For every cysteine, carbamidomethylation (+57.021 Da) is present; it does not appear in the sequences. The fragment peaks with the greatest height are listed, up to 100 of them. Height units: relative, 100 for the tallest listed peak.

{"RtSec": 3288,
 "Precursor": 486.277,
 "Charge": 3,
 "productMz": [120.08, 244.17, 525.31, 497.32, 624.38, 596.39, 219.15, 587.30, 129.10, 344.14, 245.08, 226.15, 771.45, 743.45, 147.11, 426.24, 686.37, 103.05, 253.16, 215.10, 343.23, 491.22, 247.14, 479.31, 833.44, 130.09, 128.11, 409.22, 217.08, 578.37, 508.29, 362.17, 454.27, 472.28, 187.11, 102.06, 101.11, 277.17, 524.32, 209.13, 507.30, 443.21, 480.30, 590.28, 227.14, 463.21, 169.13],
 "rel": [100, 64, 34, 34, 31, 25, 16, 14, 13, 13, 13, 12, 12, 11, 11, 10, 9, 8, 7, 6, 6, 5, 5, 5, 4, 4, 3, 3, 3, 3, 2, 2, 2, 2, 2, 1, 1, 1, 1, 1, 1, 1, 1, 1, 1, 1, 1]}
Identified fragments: 147.11: y1, 244.17: y2, 343.23: y3, 472.28: y4, 587.30: y5, 686.37: y6, 833.44: y7, 426.24: b4, 525.31: b5, 624.38: b6, 771.45: b7, 129.10: y1-H2O, 130.09: y1-NH3, 226.15: y2-H2O, 227.14: y2-NH3, 454.27: y4-H2O, 409.22: b4-NH3, 507.30: b5-H2O, 508.29: b5-NH3, 128.11: a1, 497.32: a5, 596.39: a6, 743.45: a7, 187.11: int. VD-CO, 215.10: int. VD, 217.08: int. DE-CO, 219.15: int. VF-CO, 245.08: int. DE, 247.14: int. VF, 344.14: int. VDE, 362.17: int. FVD, 443.21: int. VDEV, 491.22: int. FVDE, 101.11: immonium K, 102.06: immonium E, 120.08: immonium F
Proposed peptide: (+42.01)-LRGGVVFVDEVPK
Reliability: likely

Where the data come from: The proteins underwent trypsin digestion. Instrument and fragmentation method: Q Exactive, HCD.